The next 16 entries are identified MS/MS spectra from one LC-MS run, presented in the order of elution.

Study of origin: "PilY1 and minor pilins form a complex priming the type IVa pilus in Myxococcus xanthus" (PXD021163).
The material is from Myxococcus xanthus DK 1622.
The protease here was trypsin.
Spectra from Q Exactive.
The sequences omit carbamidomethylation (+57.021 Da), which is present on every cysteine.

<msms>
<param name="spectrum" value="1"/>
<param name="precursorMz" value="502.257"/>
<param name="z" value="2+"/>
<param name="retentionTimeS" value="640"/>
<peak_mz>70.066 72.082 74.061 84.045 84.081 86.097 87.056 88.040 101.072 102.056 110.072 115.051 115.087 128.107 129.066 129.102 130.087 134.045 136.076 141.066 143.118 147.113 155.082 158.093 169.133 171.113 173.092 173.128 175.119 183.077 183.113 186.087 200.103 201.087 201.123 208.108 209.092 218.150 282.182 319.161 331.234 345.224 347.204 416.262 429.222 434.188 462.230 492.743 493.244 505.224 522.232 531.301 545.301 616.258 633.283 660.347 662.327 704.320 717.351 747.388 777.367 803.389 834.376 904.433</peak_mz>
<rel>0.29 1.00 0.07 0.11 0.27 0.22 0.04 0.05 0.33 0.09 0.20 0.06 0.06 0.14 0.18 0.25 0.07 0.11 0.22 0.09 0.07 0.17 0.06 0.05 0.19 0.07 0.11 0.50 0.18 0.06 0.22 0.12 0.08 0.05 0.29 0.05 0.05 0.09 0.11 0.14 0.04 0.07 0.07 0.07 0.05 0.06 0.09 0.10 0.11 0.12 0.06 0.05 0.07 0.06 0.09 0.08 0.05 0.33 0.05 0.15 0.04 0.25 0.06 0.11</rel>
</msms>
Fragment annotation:
147.113,y1
319.161,y3
434.188,y4
505.224,y5
633.283,y6
704.320,y7
803.389,y8
904.433,y9
201.123,b2
129.102,y1-H2O
130.087,y1-NH3
616.258,y6-NH3
183.113,b2-H2O
282.182,b3-H2O
173.128,a2
143.118,VA-CO internal
171.113,VA internal
200.103,AQ internal
72.082,immonium V
74.061,immonium T
84.045,immonium Q-NH3
84.081,immonium K-NH3
88.040,immonium D
101.072,immonium Q
Possible peptides:
#1 VTVAQADGDK | 0.99

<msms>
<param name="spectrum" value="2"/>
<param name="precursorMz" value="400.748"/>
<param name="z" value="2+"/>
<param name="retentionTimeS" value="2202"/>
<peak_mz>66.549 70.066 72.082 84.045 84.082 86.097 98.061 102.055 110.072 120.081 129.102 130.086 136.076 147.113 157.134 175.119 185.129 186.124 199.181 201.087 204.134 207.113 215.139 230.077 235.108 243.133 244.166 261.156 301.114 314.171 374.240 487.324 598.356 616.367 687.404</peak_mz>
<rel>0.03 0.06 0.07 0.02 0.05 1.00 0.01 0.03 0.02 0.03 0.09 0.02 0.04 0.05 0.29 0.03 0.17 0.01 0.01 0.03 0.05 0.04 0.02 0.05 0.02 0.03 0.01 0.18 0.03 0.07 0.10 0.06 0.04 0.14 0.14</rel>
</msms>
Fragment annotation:
147.113,y1
204.134,y2
261.156,y3
374.240,y4
487.324,y5
244.166,y5++
616.367,y6
687.404,y7
185.129,b2
314.171,b3
129.102,y1-H2O
130.086,y1-NH3
186.124,y2-H2O
598.356,y6-H2O
157.134,a2
201.087,AE internal
215.139,EL-CO internal
243.133,EL internal
84.045,immonium E-H2O
84.082,immonium K-NH3
86.097,immonium L/I
102.055,immonium E
Possible peptides:
#1 LAELLGGK | 0.99

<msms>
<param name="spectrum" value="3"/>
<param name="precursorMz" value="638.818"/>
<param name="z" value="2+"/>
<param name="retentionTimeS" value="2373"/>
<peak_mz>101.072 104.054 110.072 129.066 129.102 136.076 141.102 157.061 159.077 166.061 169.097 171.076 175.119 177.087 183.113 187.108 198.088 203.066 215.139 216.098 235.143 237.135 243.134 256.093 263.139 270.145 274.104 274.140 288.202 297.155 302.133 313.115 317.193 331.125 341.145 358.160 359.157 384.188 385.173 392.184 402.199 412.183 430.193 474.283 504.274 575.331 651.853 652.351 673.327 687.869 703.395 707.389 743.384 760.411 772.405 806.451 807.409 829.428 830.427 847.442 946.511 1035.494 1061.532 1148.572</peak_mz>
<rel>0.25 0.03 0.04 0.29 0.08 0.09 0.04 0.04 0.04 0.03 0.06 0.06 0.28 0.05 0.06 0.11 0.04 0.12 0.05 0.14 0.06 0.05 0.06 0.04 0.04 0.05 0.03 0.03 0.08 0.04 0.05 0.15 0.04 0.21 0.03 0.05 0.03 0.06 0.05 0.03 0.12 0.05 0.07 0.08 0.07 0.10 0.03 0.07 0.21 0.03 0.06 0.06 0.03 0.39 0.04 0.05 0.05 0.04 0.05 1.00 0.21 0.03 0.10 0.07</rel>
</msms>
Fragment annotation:
175.119,y1
288.202,y2
474.283,y3
575.331,y4
703.395,y5
760.411,y6
847.442,y7
946.511,y8
1061.532,y9
1148.572,y10
129.066,b2
216.098,b3
331.125,b4
430.193,b5
743.384,y6-NH3
829.428,y7-H2O
198.088,b3-H2O
313.115,b4-H2O
412.183,b5-H2O
101.072,a2
402.199,a5
159.077,AS internal
169.097,VS-H2O internal
187.108,VS internal
203.066,SD internal
256.093,ASD-H2O internal
274.104,ASD internal
302.133,SDV internal
359.157,DVSG internal
Possible peptides:
#1 GASDVSGQTWIR | 0.99

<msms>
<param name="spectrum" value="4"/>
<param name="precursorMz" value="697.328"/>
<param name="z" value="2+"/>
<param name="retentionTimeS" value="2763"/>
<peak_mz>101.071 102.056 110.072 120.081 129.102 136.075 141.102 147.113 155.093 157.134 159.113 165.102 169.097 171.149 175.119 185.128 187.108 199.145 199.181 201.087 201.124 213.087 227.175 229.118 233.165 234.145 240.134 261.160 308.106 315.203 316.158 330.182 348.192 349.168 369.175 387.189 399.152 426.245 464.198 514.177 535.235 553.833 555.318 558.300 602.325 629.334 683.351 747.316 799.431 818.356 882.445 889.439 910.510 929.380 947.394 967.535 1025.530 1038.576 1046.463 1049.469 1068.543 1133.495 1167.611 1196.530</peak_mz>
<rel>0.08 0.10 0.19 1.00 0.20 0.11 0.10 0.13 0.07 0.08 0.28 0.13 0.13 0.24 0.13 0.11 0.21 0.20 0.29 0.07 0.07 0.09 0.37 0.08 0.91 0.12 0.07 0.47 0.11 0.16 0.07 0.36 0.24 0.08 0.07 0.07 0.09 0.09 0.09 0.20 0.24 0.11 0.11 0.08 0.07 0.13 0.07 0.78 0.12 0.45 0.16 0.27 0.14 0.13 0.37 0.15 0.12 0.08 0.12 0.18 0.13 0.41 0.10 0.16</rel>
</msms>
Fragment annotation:
147.113,y1
234.145,y2
349.168,y3
464.198,y4
535.235,y5
747.316,y7
818.356,y8
947.394,y9
1046.463,y10
1133.495,y11
261.160,b2
348.192,b3
129.102,y1-H2O
929.380,y9-H2O
330.182,b3-H2O
629.334,b6-H2O
233.165,a2
141.102,AP-CO internal
159.113,SV-CO internal
169.097,AP internal
187.108,SV internal
201.087,EA internal
201.124,VE-CO internal
213.087,PD internal
229.118,VE internal
387.189,SVEA internal
399.152,PDAD internal
514.177,PDADD internal
102.056,immonium E
120.081,immonium F
Possible peptides:
#1 LFSVEAPDADDSK | 0.99
Probably mixed in: ILVSVQADAAPGPR [z=2] - y1 175.119, b2 227.175, y4 426.245, y7 683.351, y9 882.445, y11 1068.543, y12 1167.611

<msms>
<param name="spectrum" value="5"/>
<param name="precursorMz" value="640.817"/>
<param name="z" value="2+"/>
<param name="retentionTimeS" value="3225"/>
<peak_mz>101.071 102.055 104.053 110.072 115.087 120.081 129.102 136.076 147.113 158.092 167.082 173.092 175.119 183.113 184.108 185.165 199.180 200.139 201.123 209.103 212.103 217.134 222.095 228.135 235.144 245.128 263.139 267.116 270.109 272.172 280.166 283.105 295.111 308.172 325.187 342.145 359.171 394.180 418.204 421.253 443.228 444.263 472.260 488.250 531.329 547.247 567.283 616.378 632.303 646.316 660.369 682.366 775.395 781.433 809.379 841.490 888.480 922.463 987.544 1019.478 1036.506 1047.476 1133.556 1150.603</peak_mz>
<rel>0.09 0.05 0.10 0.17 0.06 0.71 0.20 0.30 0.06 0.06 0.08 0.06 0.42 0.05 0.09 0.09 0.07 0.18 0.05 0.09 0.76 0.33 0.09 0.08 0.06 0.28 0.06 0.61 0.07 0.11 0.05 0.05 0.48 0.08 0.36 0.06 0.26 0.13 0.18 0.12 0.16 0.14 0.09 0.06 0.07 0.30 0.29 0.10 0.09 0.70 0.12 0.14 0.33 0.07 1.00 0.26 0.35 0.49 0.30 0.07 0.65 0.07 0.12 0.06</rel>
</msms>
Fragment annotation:
175.119,y1
418.204,y3
547.247,y4
646.316,y5
809.379,y6
922.463,y7
1036.506,y8
1133.556,y9
567.283,y9++
245.128,b2
359.171,b3
472.260,b4
158.092,y1-NH3
1019.478,y8-NH3
342.145,b3-NH3
217.134,a2
444.263,a4
632.303,precursor-NH3++
184.108,PN-CO internal
200.139,NL-CO internal
212.103,PN internal
228.135,NL internal
235.144,YV-CO internal
263.139,YV internal
325.187,PNL internal
488.250,PNLY internal
102.055,immonium E
120.081,immonium F
136.076,immonium Y
Possible peptides:
#1 FPNLYVENER | 0.99
Probably mixed in: HAVIFGGVGQNPQVQTLR [z=3] - b2 209.103, b3 308.172, b4 421.253, y5 616.378, b7 682.366, b8 781.433, y7 841.490

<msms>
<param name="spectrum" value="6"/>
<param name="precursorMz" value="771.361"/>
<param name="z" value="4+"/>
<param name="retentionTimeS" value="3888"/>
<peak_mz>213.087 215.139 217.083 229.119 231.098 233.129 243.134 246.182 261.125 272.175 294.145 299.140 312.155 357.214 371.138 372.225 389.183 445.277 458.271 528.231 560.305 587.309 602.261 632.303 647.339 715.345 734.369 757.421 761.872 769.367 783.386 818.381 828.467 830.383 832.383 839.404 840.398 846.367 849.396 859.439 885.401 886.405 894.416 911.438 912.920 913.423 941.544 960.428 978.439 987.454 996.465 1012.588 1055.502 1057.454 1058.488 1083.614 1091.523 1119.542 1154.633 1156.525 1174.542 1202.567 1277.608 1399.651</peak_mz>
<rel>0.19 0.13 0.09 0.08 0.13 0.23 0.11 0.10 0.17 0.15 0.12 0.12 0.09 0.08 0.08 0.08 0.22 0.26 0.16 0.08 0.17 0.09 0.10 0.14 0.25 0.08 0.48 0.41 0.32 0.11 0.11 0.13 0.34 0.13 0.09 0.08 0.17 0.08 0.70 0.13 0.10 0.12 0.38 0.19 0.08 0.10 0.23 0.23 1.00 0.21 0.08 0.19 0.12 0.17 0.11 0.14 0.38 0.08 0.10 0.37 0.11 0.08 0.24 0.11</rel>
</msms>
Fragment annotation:
246.182,y2
445.277,y4
560.305,y5
647.339,y6
734.369,y7
849.396,y8
978.439,y9
1091.523,y10
1277.608,y11
231.098,b2
846.367,b7
1174.542,b11
996.465,b17++
357.214,y3-NH3
960.428,y9-H2O
213.087,b2-H2O
312.155,b3-H2O
528.231,b5-H2O
1057.454,b10-H2O
1156.525,b11-H2O
1399.651,b13-H2O
830.383,b15-H2O++
894.416,b16-H2O++
987.454,b17-H2O++
215.139,LE-CO internal
217.083,DT internal
233.129,PY-CO internal
243.134,LE internal
261.125,PY internal
389.183,PYQ internal
Possible peptides:
#1 ETVDTYHGTAVKDPYQWLEDSSDAQVK | 0.99

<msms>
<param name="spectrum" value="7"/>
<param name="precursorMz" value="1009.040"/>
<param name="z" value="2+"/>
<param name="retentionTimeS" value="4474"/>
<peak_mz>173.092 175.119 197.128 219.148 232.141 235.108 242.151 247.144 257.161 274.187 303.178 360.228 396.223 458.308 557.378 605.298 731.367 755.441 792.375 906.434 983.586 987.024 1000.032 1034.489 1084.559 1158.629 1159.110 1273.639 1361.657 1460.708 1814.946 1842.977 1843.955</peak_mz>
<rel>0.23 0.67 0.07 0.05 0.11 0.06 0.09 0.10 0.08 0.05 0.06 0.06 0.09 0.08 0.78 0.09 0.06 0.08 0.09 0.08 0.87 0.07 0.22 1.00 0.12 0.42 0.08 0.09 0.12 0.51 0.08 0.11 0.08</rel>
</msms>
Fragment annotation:
175.119,y1
274.187,y2
458.308,y4
557.378,y5
983.586,y9
755.441,y14++
235.108,b2
1034.489,b10
1460.708,b14
1842.977,b18
257.161,y2-NH3
1000.032,precursor-H2O++
Possible peptides:
#1 SFSGEVVGRDPLTDVALVR | 0.90

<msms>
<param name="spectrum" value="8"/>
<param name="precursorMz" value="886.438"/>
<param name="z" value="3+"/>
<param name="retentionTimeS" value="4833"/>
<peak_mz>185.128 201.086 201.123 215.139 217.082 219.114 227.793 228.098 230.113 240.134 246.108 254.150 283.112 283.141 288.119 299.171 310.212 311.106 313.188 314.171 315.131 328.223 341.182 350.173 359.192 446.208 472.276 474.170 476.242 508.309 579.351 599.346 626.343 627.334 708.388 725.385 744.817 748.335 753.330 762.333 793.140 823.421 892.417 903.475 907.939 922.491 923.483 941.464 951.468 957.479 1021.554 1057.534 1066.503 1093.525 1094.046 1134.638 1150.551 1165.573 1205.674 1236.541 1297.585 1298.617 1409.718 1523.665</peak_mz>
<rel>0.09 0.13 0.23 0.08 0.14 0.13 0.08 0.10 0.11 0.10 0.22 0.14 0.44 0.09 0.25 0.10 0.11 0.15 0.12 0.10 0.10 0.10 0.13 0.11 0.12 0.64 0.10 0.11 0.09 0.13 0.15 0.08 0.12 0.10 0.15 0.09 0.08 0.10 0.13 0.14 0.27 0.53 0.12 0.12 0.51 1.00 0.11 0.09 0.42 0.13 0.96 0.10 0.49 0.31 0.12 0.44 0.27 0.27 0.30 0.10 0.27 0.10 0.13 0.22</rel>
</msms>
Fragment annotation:
508.309,y4
579.351,y5
708.388,y6
823.421,y7
922.491,y8
1021.554,y9
1134.638,y10
1205.674,y11
1236.541,b12
1523.665,b15
762.333,b15++
240.134,b2-H2O
753.330,b15-H2O++
1066.503,b21-H2O++
288.119,SEA internal
314.171,EAI internal
Possible peptides:
#1 EKDGQTATQGGYSEAIVVDEAFTLK | 0.90

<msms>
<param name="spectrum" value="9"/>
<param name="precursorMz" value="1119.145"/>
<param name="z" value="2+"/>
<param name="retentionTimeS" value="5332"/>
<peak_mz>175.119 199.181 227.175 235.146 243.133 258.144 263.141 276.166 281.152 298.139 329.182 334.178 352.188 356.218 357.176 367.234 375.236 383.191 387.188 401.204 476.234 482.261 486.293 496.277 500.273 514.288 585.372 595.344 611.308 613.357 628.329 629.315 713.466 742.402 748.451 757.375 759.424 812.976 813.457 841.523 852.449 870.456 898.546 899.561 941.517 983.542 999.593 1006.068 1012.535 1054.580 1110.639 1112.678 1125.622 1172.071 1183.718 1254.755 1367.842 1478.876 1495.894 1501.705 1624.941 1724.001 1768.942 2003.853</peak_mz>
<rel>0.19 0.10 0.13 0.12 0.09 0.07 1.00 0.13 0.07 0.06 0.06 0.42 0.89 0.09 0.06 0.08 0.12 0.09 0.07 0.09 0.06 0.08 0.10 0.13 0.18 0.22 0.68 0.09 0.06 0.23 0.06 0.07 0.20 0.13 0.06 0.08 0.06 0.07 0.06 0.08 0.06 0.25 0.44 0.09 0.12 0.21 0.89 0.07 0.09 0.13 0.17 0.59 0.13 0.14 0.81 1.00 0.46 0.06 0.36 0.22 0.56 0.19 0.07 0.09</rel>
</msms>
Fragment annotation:
175.119,y1
276.166,y2
375.236,y3
585.372,y5
713.466,y6
841.523,y7
898.546,y8
999.593,y9
1112.678,y10
1183.718,y11
1254.755,y12
1367.842,y13
1495.894,y14
748.451,y14++
1624.941,y15
812.976,y15++
1724.001,y16
1006.068,y19++
227.175,b2
356.218,b3
514.288,b5
613.357,b6
742.402,b7
870.456,b8
983.542,b9
1054.580,b10
1125.622,b11
1478.876,y14-NH3
496.277,b5-H2O
595.344,b6-H2O
852.449,b8-H2O
199.181,a2
486.293,a5
1110.639,precursor-NH3++
243.133,LE internal
258.144,SAV internal
357.176,VEQ internal
387.188,ESAV internal
401.204,LESA internal
Possible peptides:
#1 ILESAVEQLAAITGQKPIVTR | 0.99

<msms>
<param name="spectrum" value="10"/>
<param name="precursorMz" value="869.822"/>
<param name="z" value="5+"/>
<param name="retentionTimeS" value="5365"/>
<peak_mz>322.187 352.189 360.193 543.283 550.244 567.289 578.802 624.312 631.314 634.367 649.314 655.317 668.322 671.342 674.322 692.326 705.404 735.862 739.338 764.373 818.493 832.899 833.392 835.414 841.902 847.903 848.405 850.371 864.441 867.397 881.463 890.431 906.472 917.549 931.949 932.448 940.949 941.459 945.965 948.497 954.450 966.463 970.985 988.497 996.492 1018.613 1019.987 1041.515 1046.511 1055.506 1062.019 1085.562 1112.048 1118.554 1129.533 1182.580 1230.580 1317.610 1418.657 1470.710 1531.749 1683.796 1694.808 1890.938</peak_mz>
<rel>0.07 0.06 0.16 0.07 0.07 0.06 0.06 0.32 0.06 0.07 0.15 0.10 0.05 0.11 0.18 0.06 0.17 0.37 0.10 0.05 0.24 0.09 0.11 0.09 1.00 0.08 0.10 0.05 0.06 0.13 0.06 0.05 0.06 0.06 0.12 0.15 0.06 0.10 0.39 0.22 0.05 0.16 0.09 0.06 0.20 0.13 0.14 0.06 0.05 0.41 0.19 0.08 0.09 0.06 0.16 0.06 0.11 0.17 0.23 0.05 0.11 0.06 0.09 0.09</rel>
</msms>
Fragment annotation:
567.289,y5
624.312,y6
739.338,y7
867.397,y8
966.463,y9
1129.533,y10
1230.580,y11
1317.610,y12
1418.657,y13
1531.749,y14
1694.808,y15
847.903,y15++
1890.938,y17
945.965,y17++
996.492,y18++
1062.019,y19++
1118.554,y20++
1182.580,y22++
550.244,b4
764.373,b6
835.414,b7
948.497,b8
1085.562,b9
543.283,b9++
578.802,b10++
671.342,b12++
1470.710,b13
735.862,b13++
841.902,b15++
890.431,b16++
940.949,b17++
1019.987,b19++
1055.506,b20++
1112.048,b21++
850.371,y8-NH3
832.899,b15-H2O++
833.392,b15-NH3++
931.949,b17-H2O++
932.448,b17-NH3++
1046.511,b20-H2O++
322.187,AIH internal
360.193,PVY internal
848.405,y15++ iso1
941.459,b17++ iso1
Possible peptides:
#1 MRFDTLAIHAGQEPDPTTGAIMTPVYLTSTYVQDGPGEHK | 0.99

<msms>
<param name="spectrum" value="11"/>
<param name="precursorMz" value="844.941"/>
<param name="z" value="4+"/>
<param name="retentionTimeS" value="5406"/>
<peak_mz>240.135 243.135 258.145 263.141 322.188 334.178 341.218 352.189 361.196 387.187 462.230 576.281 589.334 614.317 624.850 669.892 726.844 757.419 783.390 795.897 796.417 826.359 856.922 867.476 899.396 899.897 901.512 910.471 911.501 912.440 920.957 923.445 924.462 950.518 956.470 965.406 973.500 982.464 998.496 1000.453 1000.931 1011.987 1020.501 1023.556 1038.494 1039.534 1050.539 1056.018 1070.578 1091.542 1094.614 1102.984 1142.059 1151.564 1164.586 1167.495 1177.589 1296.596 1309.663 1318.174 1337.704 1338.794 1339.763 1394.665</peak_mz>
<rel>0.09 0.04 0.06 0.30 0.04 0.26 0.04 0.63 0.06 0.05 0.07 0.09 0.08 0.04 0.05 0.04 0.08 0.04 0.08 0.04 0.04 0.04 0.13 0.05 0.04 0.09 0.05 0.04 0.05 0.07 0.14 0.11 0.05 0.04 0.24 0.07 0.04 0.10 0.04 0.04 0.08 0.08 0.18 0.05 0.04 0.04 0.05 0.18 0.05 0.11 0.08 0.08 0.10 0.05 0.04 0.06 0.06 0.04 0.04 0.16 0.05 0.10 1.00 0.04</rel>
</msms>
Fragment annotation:
923.445,y6
462.230,y6++
1038.494,y7
1151.564,y8
576.281,y8++
726.844,y11++
783.390,y12++
856.922,y13++
920.957,y14++
956.470,y15++
1020.501,y16++
1056.018,y17++
1091.542,y18++
1142.059,y19++
1177.589,y20++
1318.174,y23++
1050.539,y28+++
614.317,b6
1094.614,b11
912.440,y14-NH3++
1011.987,y16-NH3++
1309.663,y23-NH3++
589.334,b12-H2O++
624.850,b13-H2O++
240.135,GSL-H2O internal
258.145,GSL internal
387.187,GSLE internal
Possible peptides:
#1 VQGSLEKPALATAAQAQFLSVDLDWNEYRR | 0.99

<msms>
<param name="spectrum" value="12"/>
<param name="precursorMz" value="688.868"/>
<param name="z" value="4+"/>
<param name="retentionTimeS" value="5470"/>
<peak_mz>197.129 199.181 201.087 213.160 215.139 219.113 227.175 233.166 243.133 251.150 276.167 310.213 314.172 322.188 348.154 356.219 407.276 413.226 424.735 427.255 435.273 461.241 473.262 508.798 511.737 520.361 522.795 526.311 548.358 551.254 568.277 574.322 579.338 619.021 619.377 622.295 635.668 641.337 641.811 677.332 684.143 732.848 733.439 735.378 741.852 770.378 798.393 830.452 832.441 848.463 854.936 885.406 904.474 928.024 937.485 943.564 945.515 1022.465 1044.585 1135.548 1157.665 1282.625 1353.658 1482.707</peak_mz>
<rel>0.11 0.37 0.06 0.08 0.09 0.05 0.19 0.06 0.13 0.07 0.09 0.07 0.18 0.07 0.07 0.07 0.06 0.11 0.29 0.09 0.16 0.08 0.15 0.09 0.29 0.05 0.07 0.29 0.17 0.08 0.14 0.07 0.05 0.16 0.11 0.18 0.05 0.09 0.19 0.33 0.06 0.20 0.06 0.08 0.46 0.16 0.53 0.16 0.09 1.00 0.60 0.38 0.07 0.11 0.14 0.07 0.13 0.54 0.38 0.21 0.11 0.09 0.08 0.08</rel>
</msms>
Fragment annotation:
276.167,y2
413.226,y3
526.311,y4
641.337,y5
770.378,y6
885.406,y7
1022.465,y8
511.737,y8++
1135.548,y9
568.277,y9++
1282.625,y10
641.811,y10++
1353.658,y11
677.332,y11++
1482.707,y12
741.852,y12++
798.393,y13++
854.936,y14++
904.474,y15++
635.668,y16+++
227.175,b2
435.273,b4
548.358,b5
733.439,b7
848.463,b8
424.735,b8++
945.515,b9
473.262,b9++
1044.585,b10
522.795,b10++
1157.665,b11
579.338,b11++
732.848,y12-H2O++
830.452,b8-H2O
199.181,a2
407.276,a4
520.361,a5
197.129,PV internal
201.087,EA internal
213.160,VL internal
215.139,IE-CO internal
219.113,AF internal
243.133,IE internal
251.150,HI internal
310.213,PVL internal
314.172,IEA internal
322.188,LAH internal
348.154,EAF internal
356.219,LIE internal
427.255,LIEA internal
461.241,IEAF internal
Possible peptides:
#1 LLAHIANDPVLIEAFLHDEDIHTR | 0.99

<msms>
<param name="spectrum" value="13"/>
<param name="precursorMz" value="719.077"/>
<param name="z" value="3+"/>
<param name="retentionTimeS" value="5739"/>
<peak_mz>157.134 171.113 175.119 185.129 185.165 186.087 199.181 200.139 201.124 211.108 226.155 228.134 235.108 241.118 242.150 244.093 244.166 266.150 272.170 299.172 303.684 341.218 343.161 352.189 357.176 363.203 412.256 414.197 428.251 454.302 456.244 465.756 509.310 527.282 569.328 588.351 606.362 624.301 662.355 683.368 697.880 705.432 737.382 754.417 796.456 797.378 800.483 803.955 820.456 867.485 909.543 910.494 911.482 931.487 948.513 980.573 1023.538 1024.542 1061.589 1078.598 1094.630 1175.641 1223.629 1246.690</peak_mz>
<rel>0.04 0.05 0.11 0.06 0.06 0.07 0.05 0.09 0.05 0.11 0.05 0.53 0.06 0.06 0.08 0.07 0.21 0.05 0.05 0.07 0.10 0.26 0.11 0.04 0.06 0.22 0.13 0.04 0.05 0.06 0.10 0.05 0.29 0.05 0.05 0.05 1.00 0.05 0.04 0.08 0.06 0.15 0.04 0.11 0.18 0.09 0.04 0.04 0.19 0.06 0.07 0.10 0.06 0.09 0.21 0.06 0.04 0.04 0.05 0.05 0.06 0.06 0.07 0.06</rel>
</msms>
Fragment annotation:
244.166,y2
412.256,y4
509.310,y5
606.362,y6
303.684,y6++
705.432,y7
820.456,y8
948.513,y9
1061.589,y10
1175.641,y11
1246.690,y12
228.134,b2
341.218,b3
454.302,b4
683.368,b7
796.456,b8
909.543,b9
980.573,b10
1094.630,b11
226.155,y2-H2O
931.487,y9-NH3
465.756,y9-H2O++
211.108,b2-NH3
200.139,a2
157.134,LA-CO internal
171.113,IG internal
185.129,LA internal
186.087,AN internal
242.150,QL internal
244.093,QD internal
266.150,PPA internal
299.172,LAN internal
343.161,QDV internal
357.176,IQD internal
363.203,PPPA internal
456.244,IQDV internal
Possible peptides:
#1 VQLIGGDLLANIQDVPPPAPK | 0.99

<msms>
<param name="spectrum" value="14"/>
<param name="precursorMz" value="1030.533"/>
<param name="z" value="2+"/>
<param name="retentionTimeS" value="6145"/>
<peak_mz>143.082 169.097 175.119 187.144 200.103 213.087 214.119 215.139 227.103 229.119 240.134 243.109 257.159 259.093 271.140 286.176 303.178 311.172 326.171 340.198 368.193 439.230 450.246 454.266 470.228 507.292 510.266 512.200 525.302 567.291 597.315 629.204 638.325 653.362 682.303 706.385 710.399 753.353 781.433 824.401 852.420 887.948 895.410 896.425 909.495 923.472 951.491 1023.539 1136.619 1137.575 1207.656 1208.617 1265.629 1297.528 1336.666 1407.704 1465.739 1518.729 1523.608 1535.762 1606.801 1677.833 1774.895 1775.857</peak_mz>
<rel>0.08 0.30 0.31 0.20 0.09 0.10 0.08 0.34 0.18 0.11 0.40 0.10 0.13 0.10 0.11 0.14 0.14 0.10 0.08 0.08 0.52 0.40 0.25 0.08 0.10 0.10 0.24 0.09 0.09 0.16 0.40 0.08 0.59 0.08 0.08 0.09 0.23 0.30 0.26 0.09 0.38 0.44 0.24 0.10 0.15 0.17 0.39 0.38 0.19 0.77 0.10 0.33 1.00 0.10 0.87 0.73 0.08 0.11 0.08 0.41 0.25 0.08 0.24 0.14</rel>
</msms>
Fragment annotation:
175.119,y1
567.291,y5
638.325,y6
753.353,y7
852.420,y8
951.491,y9
1137.575,y10
1208.617,y11
1265.629,y12
1336.666,y13
1407.704,y14
1535.762,y15
1606.801,y16
1677.833,y17
1774.895,y18
887.948,y18++
923.472,y19++
215.139,b2
286.176,b3
454.266,b5
525.302,b6
653.362,b7
1518.729,y15-NH3
507.292,b6-H2O
706.385,b8-H2O
187.144,a2
143.082,AA internal
169.097,AP internal
200.103,AQ internal
240.134,APA internal
271.140,AAQ internal
311.172,APAA internal
368.193,PAAQ internal
439.230,PAAQA internal
510.266,PAAQAA internal
Possible peptides:
#1 TLAPAAQAAGAWVVDASSAFR | 0.99

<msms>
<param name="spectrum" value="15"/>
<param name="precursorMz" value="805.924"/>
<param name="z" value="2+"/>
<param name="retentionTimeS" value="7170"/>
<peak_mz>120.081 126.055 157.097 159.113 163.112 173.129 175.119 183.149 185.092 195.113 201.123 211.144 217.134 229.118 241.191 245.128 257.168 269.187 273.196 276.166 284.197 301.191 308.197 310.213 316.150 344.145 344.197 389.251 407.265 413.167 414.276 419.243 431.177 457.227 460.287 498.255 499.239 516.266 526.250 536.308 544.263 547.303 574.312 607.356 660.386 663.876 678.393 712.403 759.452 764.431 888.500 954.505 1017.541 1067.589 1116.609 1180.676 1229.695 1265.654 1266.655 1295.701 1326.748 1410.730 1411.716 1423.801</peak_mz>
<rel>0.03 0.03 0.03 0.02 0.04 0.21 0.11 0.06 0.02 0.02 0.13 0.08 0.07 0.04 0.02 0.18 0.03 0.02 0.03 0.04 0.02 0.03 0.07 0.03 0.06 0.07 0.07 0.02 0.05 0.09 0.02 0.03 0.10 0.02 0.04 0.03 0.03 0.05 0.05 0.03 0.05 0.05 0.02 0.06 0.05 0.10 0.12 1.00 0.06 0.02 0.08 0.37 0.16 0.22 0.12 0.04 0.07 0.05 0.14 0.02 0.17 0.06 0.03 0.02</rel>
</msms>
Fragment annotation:
175.119,y1
276.166,y2
389.251,y3
460.287,y4
607.356,y5
678.393,y6
954.505,y8
1067.589,y9
1180.676,y10
1295.701,y11
1410.730,y12
201.123,b2
316.150,b3
431.177,b4
544.263,b5
660.386,y6-H2O
413.167,b4-H2O
526.250,b5-H2O
173.129,a2
516.266,a5
344.145,LDD internal
457.227,LDDL internal
120.081,immonium F
Possible peptides:
#1 SLDDLLFEAFAITR | 0.99

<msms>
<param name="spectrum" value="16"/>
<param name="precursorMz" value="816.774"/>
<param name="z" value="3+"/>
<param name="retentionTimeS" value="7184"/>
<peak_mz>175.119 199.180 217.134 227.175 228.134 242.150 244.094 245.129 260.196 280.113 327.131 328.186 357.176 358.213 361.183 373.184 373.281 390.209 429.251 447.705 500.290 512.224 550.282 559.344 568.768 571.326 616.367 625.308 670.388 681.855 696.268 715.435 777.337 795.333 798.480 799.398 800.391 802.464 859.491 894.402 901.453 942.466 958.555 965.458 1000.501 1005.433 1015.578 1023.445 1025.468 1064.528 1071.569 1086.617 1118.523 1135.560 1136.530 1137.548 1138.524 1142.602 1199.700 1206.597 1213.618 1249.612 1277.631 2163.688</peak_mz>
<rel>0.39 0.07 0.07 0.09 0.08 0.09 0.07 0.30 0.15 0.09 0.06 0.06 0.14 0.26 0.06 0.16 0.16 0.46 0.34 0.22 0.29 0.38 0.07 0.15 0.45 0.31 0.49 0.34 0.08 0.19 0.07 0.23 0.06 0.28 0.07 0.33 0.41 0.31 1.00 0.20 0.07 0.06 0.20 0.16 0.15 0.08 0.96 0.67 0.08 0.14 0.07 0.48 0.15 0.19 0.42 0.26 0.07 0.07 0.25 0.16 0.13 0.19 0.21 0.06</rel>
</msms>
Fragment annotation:
260.196,y2
373.281,y3
559.344,y5
616.367,y6
715.435,y7
802.464,y8
859.491,y9
958.555,y10
1015.578,y11
1086.617,y12
1199.700,y13
696.268,b6
795.333,b7
894.402,b8
1023.445,b9
1136.530,b10
1249.612,b11
1005.433,b9-H2O
1118.523,b10-H2O
280.113,a2
199.180,LL-CO internal
227.175,LL internal
228.134,AGV internal
242.150,LAG internal
244.094,GGE internal
328.186,EVV internal
357.176,GGEL internal
Possible peptides:
#1 CFGTTEVVELLLAGVGSVGGELLK | 0.99